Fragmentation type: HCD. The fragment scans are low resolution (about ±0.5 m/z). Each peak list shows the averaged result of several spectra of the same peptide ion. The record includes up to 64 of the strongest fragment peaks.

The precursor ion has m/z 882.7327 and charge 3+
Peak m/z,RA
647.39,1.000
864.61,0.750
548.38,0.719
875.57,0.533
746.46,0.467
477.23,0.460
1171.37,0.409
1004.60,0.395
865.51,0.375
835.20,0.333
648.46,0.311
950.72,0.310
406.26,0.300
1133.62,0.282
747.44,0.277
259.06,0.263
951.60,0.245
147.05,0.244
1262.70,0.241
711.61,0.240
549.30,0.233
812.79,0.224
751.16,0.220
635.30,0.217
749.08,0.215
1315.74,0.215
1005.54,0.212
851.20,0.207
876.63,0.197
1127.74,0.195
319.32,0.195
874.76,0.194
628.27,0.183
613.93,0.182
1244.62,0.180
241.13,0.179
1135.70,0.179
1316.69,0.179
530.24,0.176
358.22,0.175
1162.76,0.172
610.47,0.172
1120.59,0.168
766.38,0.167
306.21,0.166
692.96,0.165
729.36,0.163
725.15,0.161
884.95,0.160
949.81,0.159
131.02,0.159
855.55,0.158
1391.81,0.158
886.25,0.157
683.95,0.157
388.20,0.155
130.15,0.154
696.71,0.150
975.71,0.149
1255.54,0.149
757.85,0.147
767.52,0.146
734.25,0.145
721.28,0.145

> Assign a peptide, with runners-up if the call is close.
SAM[+15.9949]AEEIHQNQEEEEEVVAASTAK
Assignment confidence: 99%

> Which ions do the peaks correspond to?
147.05 y1
319.32 y3
406.26 y4
477.23 y5
548.38 y6
647.39 y7
746.46 y8
875.57 y9
1004.60 y10
1133.62 y11
1262.70 y12
1391.81 y13
696.71 y13 2+
1135.70 y20 2+
1171.37 y21 2+
306.21 b3
635.30 b6
1255.54 b11
692.96 b12 2+
130.15 y1-NH3
683.95 b12-H2O 2+
1244.62 y22 2+ or y12-H2O
549.30 y6 M+1
648.46 y7 M+1
747.44 y8 M+1
876.63 y9 M+1
1005.54 y10 M+1

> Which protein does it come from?
DNA (cytosine-5)-methyltransferase 2 (ZMET5, Q9ARI6), residues 20 to 43 (not unique: other genes encoding it, 1).

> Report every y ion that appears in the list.
y1, y3, y4, y5, y6, y7, y8, y9, y10, y11, y12, y13, y20 and y21.

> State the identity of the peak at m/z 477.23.
m/z 477.23 is labelled y5, which refers to the last 5 residues (ASTAK), charge 1+.

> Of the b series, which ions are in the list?
b3, b6, b11 and b12.